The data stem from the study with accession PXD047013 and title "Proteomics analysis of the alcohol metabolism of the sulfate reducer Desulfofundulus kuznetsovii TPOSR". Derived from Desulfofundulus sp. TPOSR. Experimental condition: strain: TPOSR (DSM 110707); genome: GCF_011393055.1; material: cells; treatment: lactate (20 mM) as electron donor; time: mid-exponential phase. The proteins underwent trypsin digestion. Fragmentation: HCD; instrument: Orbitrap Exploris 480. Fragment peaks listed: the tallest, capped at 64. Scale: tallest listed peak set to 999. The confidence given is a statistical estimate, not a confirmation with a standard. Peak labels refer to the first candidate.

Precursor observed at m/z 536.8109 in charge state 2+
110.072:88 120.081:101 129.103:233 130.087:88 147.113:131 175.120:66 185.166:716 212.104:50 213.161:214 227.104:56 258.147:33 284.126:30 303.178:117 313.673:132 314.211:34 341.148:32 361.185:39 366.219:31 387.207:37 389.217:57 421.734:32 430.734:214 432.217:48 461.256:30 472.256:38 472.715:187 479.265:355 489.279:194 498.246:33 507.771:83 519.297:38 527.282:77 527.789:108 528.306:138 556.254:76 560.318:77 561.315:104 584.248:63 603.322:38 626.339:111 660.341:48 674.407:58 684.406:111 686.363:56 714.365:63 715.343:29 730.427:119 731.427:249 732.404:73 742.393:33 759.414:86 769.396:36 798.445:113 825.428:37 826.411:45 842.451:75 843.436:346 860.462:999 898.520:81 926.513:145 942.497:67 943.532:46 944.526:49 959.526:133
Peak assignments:
147.113,y1 +K
389.217,y3 +NQ
660.341,y5 +RD
759.414,y6 +V
860.462,y7 +T
430.734,y7²⁺
959.526,y8 +V
213.161,b2 +LV
314.211,b3 +T
684.406,b6 +VRD
798.445,b7 +N
926.513,b8 +Q
129.103,y1-H2O
130.087,y1-NH3
258.147,y2-NH3
742.393,y6-NH3
842.451,y7-H2O
843.436,y7-NH3
421.734,y7-H2O²⁺
942.497,y8-NH3
185.166,a2
898.520,a8
528.306,precursor-NH3²⁺
472.256,int TVRD
Possible sequences:
* LVTVRDNQK (99%)
Molecular formula: C45H81N15O15; Monoisotopic mass: 1071.6037 Da; Error: +3.3 ppm; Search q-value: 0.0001; Neutral mass: 1071.607 Da; Residues whose order the peaks leave open: R5-D6